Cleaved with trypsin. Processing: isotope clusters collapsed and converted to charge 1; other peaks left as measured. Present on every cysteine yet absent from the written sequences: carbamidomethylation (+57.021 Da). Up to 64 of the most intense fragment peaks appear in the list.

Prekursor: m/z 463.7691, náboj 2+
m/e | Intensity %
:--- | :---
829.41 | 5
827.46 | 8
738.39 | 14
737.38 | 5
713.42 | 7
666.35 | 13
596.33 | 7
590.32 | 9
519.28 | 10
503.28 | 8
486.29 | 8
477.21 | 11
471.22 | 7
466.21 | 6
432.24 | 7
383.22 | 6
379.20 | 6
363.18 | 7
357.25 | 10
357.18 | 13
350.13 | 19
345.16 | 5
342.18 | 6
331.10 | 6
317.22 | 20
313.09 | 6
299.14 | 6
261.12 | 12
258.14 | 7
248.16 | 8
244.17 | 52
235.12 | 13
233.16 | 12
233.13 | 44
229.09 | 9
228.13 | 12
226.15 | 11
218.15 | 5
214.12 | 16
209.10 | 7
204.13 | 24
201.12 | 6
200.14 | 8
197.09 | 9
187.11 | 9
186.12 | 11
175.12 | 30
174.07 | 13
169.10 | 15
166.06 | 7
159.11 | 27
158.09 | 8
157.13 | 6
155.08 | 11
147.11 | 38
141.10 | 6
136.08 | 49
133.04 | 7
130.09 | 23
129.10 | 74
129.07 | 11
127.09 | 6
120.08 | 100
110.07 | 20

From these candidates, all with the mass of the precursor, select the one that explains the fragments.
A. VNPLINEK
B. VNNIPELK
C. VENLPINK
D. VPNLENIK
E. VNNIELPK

VNNIELPK, labeled E. The b and y ion matches total 5 for A, 5 for B, 2 for C, 3 for D and 7 for E.

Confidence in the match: 0.99
Ions assigned: 129.10 [y1-H2O] | 130.09 [y1-NH3] | 147.11 [y1] | 186.12 [a2] | 197.09 [b2-NH3] | 214.12 [b2] | 226.15 [y2-H2O] | 244.17 [y2] | 342.18 [internal-NNI] | 357.18 [internal-NIE] | 357.25 [y3] | 471.22 [internal-NNIE] | 486.29 [y4] | 666.35 [b6-NH3] | 713.42 [y6] | 827.46 [y7]